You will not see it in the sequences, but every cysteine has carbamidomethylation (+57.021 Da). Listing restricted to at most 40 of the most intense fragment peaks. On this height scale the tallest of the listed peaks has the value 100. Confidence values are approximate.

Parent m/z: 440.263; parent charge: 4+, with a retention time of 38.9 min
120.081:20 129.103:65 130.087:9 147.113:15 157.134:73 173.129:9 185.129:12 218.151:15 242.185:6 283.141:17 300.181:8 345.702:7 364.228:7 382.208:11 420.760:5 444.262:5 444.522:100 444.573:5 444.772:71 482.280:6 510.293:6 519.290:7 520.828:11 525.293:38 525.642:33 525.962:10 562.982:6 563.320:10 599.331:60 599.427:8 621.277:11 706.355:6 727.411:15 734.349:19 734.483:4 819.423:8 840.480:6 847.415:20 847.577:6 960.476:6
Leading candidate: AIERTFSIIKPNAVAK (confident)
Matched intensity: 35%
Protein match: Nucleoside diphosphate kinase (ndk, P0A764)
Residues: 2-17
Protein's organism: Escherichia coli
Neutral mass: 1757.023 Da
Residues whose order the peaks leave open: A1-I2, E3-F6, S7-I9, P11-V14
Annotation: F immonium = 120.08, y1-H2O = 129.10, y1-NH3 = 130.09, y1 = 147.11, a2 = 157.13, b2 = 185.13, y2 = 218.15, internal-PNA = 283.14, y6 2+ = 300.18, y7 2+ = 364.23, internal-PNAV = 382.21, y10 2+ = 520.83

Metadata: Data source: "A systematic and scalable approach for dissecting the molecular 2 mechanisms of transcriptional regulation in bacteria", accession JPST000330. The material is from Escherichia coli. The peptides result from digestion with trypsin. These are HCD spectra acquired on LTQ Orbitrap Elite.